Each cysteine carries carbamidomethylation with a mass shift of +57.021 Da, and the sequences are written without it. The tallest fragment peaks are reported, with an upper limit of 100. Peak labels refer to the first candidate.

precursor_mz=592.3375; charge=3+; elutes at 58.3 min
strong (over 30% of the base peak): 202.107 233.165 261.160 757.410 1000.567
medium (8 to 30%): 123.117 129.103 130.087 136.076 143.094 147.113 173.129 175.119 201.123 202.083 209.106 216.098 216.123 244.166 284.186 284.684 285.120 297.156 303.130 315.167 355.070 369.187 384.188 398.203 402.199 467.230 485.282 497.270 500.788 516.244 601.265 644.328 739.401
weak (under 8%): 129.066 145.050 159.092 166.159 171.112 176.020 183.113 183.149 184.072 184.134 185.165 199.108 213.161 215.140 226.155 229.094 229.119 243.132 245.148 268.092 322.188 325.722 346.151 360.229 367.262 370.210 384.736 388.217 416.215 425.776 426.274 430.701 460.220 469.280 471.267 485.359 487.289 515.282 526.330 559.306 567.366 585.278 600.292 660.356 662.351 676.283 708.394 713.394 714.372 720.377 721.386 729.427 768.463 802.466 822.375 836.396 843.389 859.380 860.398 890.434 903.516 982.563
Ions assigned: 147.113 -> y1 | 244.166 -> y2 | 802.466 -> y7 | 903.516 -> y8 | 1000.567 -> y9 | 500.788 -> y9++ | 708.394 -> y13++ | 261.160 -> b2 | 360.229 -> b3 | 662.351 -> b6 | 129.103 -> y1-H2O | 130.087 -> y1-NH3 | 226.155 -> y2-H2O | 982.563 -> y9-H2O | 233.165 -> a2 | 285.120 -> internal TNS-H2O | 297.156 -> internal VTN-H2O | 303.130 -> internal TNS | 315.167 -> internal VTN | 402.199 -> internal VTNS | 416.215 -> internal TNSI | 644.328 -> internal PTTTDK
Likeliest peptide: FLVTNSIPTTTDKLPK
Probability correct: 0.99
Alternatives: nothing close
Modified residues: none
Error: +1.7 ppm
Explained intensity: 42%
Bonds covered: 8 of 15
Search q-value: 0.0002
Protein's organism: Ectocarpus siliculosus
Measured neutral mass: 1773.991 Da
Order not shown by the fragments: F1-L2, T4-S6, T10-L14

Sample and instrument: In terms of species, the sample is from Ectocarpus siliculosus. Sample details: strain: Ec32; material: histones from isolated nuclei; extract: acid-extracted histones, SDS-PAGE gel band, protease digest. Enzyme: trypsin. Instrument = Q Exactive HF-X; fragmentation = HCD.